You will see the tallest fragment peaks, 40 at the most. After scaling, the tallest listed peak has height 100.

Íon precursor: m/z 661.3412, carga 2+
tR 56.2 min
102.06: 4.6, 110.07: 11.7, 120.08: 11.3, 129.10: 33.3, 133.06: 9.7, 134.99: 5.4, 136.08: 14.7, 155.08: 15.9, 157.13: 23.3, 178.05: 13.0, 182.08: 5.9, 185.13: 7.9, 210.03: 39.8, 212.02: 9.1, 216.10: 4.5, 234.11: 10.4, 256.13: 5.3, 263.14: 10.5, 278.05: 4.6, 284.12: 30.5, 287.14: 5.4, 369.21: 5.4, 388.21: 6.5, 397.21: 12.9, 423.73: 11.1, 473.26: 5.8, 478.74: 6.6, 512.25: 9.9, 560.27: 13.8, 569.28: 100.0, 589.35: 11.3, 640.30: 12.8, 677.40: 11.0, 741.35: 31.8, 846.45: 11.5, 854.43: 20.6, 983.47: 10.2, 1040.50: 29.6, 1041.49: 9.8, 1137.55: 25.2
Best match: ALPGELTQSRSY
Estimated confidence: 99%
Molecular formula: C57H92N16O20 | Theoretical neutral mass: 1320.6674 Da | Mass error: +0.4 ppm | Matched intensity: 60% | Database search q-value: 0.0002 | Source protein: Vacuolar protein sorting-associated protein 26A (VPS26A, O75436) | Location: 96-107 | Species: Homo sapiens | Measured neutral mass: 1320.668 Da
Labelled peaks:
| m/z | ion |
|---|---|
| 102.06 | imm(E) |
| 136.08 | imm(Y) |
| 155.08 | PG internal |
| 157.13 | a2 |
| 182.08 | y1 |
| 185.13 | b2 |
| 216.10 | QS internal |
| 284.12 | PGE internal |
| 397.21 | LPGE internal |
| 512.25 | y4 |
| 560.27 | y10-H2O 2+ |
| 569.28 | y10 2+ |
| 640.30 | y5 |
| 741.35 | y6 |
| 854.43 | y7 |
| 983.47 | y8 |
| 1040.50 | y9 |
| 1137.55 | y10 |

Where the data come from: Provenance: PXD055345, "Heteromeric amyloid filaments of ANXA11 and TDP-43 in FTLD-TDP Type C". Taxonomy: Homo sapiens. Cleavage enzyme: chymotrypsin. MS instrument: Q Exactive Plus | fragmentation: HCD.